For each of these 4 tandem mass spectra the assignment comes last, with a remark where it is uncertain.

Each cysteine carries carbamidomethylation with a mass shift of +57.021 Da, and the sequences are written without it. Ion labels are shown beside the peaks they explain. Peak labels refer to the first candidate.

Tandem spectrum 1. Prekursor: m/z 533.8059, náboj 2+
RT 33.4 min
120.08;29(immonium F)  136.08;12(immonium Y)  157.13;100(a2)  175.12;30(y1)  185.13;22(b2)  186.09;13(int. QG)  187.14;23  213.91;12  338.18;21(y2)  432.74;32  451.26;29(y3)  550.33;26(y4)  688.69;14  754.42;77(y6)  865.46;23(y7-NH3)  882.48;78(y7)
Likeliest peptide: AIQGFVIYR
Chance of being right: 0.99

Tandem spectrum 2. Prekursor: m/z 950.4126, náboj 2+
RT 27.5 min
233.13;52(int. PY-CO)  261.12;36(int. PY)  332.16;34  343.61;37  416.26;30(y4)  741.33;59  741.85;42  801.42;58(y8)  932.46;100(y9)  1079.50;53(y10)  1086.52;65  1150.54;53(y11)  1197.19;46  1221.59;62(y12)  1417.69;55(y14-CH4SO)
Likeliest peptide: DESSPYAAM(ox)MAAQDVAAR
Chance of being right: 0.85

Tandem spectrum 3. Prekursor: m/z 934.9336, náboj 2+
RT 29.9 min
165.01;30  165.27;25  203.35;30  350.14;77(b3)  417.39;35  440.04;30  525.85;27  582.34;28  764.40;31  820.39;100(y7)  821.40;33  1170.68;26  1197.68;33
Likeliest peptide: YADLTEDQLPSCESLK
Chance of being right: 0.60

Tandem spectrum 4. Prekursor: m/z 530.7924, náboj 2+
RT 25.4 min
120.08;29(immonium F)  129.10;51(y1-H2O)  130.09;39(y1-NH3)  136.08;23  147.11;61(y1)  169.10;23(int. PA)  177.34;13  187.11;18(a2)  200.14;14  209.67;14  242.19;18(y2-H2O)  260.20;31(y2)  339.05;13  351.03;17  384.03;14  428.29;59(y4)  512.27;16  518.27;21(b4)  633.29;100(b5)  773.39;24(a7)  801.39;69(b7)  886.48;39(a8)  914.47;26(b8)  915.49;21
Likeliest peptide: DVFRDPALK
Chance of being right: 0.80

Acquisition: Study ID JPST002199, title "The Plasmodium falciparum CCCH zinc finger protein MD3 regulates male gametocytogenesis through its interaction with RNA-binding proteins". The protease used was trypsin. Fragment ions were generated by HCD.